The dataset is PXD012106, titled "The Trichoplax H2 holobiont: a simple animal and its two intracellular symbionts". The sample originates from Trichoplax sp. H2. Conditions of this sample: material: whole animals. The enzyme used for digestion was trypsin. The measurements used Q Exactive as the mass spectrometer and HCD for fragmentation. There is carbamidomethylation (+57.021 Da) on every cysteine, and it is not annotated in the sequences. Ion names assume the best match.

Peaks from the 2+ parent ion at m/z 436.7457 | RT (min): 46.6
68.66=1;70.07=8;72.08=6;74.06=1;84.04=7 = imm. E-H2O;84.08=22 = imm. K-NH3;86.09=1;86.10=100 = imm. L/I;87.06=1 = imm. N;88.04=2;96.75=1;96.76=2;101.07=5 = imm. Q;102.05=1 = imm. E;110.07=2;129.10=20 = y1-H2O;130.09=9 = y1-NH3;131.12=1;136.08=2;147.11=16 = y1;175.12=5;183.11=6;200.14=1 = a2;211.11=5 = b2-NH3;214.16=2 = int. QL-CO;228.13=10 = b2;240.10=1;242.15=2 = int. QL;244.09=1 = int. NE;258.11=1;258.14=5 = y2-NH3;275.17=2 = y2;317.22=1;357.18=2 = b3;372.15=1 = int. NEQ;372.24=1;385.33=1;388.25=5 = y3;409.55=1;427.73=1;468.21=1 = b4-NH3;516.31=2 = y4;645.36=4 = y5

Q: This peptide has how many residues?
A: The peptide is 7 residues long.

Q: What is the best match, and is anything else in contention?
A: LNEQLQK
Reliability: 99%

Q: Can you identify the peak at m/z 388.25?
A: Ion: y3. m/z: 388.25. Corresponds to the last 3 residues (LQK), charge 1+.

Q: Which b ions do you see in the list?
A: b2 and b3.

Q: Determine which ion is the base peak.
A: The signal at m/z 86.10 is annotated imm. L/I: the immonium ion of leucine or isoleucine.

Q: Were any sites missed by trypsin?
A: No site was missed.